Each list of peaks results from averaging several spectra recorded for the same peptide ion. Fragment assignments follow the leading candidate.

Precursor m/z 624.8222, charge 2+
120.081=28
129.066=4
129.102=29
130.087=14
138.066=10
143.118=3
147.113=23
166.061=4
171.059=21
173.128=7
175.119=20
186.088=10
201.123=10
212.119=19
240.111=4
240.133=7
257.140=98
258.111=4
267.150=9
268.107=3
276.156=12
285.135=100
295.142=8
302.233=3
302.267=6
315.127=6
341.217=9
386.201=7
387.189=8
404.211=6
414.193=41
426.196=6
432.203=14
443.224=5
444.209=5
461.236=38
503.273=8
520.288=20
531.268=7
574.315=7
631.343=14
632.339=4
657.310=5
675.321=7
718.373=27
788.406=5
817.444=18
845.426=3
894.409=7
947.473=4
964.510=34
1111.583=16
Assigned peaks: immonium F at 120.08; y1-18 at 129.10; y1-17 at 130.09; y1 at 147.11; GQ internal at 186.09; a2 at 257.14; QE internal at 258.11; FF-28 internal at 267.15; y2 at 276.16; b2 at 285.14; FF internal at 295.14; GQE internal at 315.13; y3-18 at 386.20; y3-17 at 387.19; y3 at 404.21; b3-18 at 414.19; b3 at 432.20; y4-18 at 443.22; y4-17 at 444.21; y4 at 461.24; a4 at 503.27; b4 at 531.27; y5 at 574.32; y6 at 631.34; y6+i at 632.34; b6-18 at 657.31; b6 at 675.32; y7 at 718.37; b7 at 788.41; y8 at 817.44; b8 at 845.43; y9-17 at 947.47; y9 at 964.51; y10 at 1111.58
Best candidate: HFFVSGIGQEK (secure)
PTMs: none
Molecular formula: C58H85N15O16
Calculated monoisotopic mass: 1247.6299 Da
Matched intensity: 79%

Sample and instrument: Origin (species): Escherichia coli. Fragmentation: HCD.